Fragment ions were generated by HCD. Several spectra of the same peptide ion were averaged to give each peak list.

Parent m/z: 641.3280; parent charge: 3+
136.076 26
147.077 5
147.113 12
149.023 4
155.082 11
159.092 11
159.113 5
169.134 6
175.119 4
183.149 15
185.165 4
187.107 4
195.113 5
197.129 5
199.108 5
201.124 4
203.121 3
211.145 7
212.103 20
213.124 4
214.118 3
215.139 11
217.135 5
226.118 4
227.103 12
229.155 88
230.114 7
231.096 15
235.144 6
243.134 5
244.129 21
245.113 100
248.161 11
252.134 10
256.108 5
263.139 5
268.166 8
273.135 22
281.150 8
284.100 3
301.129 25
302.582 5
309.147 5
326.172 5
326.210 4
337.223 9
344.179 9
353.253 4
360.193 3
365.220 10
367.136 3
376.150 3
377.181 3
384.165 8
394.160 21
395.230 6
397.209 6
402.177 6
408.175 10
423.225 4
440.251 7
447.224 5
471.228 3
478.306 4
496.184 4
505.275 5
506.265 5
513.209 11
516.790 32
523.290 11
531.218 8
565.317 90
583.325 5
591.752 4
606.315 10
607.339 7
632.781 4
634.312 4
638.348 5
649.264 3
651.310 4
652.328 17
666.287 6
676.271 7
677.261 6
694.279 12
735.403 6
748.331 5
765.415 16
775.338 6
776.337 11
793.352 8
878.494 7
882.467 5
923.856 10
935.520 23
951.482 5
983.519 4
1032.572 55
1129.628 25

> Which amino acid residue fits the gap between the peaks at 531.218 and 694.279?
The gap equals 163.061 and corresponds to tyrosine (Y), which has a residue mass of 163.063.

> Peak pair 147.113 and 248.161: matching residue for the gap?
Gap of 101.048 observed, consistent with residue mass 101.048 for threonine (T).

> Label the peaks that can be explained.
147.113 → y1 +K
248.161 → y2 +T
395.230 → y3 +F
523.290 → y4 +Q
652.328 → y5 +E
765.415 → y6 +L
878.494 → y7 +L
935.520 → y8 +G
1032.572 → y9 +P
516.790 → y9++
1129.628 → y10 +P
565.317 → y10++
301.129 → b2 +NW
402.177 → b3 +T
531.218 → b4 +E
694.279 → b5 +Y
793.352 → b6 +V
505.275 → y4-H2O
506.265 → y4-NH3
284.100 → b2-NH3
384.165 → b3-H2O
513.209 → b4-H2O
676.271 → b5-H2O
677.261 → b5-NH3
775.338 → b6-H2O
273.135 → a2
666.287 → a5
155.082 → int PG
169.134 → int VP-CO
195.113 → int PP
197.129 → int VP
215.139 → int LE-CO
231.096 → int TE
235.144 → int YV-CO
243.134 → int LE
252.134 → int PPG
263.139 → int YV
268.166 → int PGL
360.193 → int YVP
365.220 → int PPGL
376.150 → int TEY-H2O
377.181 → int QFT
394.160 → int TEY
478.306 → int PPGLL
607.339 → int PPGLLE
638.348 → int PGLLEQ
136.076 → immonium Y
159.092 → immonium W

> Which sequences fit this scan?
NWTEYVPPGLLEQFTK
Certainty: 0.99
Also possible: none in contention

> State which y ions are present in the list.
y1, y2, y3, y4, y5, y6, y7, y8, y9 and y10.